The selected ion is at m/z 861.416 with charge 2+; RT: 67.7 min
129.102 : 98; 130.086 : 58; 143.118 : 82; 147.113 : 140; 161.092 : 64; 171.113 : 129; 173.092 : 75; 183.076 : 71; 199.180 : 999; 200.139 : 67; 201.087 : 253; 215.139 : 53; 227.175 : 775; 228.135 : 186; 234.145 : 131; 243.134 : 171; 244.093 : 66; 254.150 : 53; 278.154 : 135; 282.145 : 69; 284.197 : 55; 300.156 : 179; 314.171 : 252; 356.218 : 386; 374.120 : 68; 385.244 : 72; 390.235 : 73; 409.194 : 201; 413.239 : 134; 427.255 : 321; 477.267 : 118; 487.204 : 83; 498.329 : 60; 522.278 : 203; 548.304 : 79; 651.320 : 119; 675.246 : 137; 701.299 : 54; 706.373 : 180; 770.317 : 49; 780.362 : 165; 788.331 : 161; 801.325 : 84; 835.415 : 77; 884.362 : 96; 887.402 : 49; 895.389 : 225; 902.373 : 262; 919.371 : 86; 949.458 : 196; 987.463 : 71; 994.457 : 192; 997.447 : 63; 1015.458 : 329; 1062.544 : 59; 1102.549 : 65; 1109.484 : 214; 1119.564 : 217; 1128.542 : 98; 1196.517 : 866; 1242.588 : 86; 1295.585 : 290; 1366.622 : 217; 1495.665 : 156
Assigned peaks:
147.113  y1 +K
278.154  y2 +M
409.194  y3 +M
522.278  y4 +L
651.320  y5 +E
780.362  y6 +E
895.389  y7 +D
994.457  y8 +V
1109.484  y9 +D
1196.517  y10 +S
1295.585  y11 +V
1366.622  y12 +A
1495.665  y13 +E
227.175  b2 +LL
356.218  b3 +E
427.255  b4 +A
129.102  y1-H2O
130.086  y1-NH3
199.180  a2
143.118  int AV-CO
171.113  int AV
173.092  int EA-CO
183.076  int EA-H2O
201.087  int EA
215.139  int LE-CO
243.134  int LE
282.145  int EAV-H2O
300.156  int EAV
314.171  int LEA
374.120  int DEE
413.239  int LEAV
487.204  int DEEL
Proposed peptide: LLEAVSDVDEELMMK - 0.90
PTMs: none; Elemental formula: C73H124N16O27S2; Theoretical neutral mass: 1720.8263 Da; Intensity explained: 68%; Bond coverage: 13 of 14

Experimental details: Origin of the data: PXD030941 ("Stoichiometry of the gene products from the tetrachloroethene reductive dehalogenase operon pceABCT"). Material from Dehalobacter restrictus was analysed. Cell-free extracts and soluble and membrane fractions from cultures grown on H2 with tetrachloroethene were analysed by discovery shotgun proteomics. These runs guided peptide selection for a targeted, heavy-peptide quantification. Protease: trypsin. How were the spectra acquired? On Orbitrap Exploris 480, using HCD.